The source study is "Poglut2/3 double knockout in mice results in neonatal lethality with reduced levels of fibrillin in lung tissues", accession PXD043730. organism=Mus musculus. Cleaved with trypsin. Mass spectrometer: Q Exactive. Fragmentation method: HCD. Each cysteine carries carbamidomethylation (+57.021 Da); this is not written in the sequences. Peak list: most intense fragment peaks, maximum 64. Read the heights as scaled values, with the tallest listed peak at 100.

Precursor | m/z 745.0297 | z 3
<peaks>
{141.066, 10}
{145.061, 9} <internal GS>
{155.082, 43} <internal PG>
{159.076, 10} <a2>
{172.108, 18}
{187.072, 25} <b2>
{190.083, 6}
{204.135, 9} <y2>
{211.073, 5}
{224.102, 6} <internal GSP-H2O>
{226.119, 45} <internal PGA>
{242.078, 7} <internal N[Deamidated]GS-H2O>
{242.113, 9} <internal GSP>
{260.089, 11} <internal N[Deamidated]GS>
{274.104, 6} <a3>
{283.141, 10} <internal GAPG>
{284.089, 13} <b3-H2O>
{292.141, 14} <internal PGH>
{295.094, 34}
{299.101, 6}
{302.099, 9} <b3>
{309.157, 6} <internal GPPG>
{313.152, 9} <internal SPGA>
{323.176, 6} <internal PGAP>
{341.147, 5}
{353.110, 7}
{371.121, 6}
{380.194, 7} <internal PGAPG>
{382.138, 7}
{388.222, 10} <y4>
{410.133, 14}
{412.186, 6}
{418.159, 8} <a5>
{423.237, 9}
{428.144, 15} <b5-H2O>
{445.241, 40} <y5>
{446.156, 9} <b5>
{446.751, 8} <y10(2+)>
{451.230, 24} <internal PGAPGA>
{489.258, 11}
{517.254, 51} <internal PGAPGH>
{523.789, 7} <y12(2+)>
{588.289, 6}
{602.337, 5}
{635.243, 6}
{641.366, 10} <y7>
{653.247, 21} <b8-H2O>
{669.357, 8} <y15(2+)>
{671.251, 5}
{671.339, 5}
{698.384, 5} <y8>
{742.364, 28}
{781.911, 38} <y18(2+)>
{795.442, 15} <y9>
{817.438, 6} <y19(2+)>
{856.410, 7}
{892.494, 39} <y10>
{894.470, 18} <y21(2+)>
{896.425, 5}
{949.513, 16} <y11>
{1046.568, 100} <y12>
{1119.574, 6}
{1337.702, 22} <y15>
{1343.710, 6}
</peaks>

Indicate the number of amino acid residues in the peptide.
Number of residues: 26.

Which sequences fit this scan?
  GEN[Deamidated]GSPGAPGAPGHPGPPGPVGPSGK | very high

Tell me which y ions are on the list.
y2, y4, y5, y7, y8, y9, y10, y11, y12, y15, y18, y19 and y21.

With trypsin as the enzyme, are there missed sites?
None were missed.